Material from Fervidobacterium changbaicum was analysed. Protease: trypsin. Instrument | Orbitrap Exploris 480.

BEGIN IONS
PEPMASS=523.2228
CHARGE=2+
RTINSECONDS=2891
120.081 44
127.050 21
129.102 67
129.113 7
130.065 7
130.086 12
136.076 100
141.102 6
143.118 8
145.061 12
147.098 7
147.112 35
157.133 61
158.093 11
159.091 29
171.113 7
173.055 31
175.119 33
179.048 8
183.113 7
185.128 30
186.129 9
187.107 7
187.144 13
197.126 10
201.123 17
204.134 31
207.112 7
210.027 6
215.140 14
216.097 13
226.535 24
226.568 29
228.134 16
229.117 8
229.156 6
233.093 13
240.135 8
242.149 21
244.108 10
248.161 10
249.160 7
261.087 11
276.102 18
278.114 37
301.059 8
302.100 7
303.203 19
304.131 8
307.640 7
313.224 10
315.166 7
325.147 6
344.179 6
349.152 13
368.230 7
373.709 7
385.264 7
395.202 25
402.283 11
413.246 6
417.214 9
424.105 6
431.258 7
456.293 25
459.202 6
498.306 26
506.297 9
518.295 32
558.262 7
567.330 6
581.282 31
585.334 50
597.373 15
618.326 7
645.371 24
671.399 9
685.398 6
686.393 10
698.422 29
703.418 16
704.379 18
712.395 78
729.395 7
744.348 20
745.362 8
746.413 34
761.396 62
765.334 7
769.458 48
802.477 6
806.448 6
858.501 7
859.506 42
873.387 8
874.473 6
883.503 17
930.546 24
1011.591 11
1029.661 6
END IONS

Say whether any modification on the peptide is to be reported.
No modifications to list.

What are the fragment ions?
136.076 is Imm-Y, 175.119 is y1, 173.055 is b2, 581.282 is y4, 159.091 is Imm-W, 395.202 is y3, 744.348 is y5, 145.061 is a2, 158.093 is y1-17, 873.387 is y6, 302.100 is b3, 129.113 is Imm-R

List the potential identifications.
GDEYWGYR
Reliability: 0.98
Also possible: nothing close
Further peaks fit a co-eluting peptide: GDLGWSQVGK, 2+, precursor 523.77. Ions: 147.112 is y1, 204.134 is y2, 303.203 is y3, 431.258 is y4, 518.295 is y5, 761.396 is y7, 874.473 is y8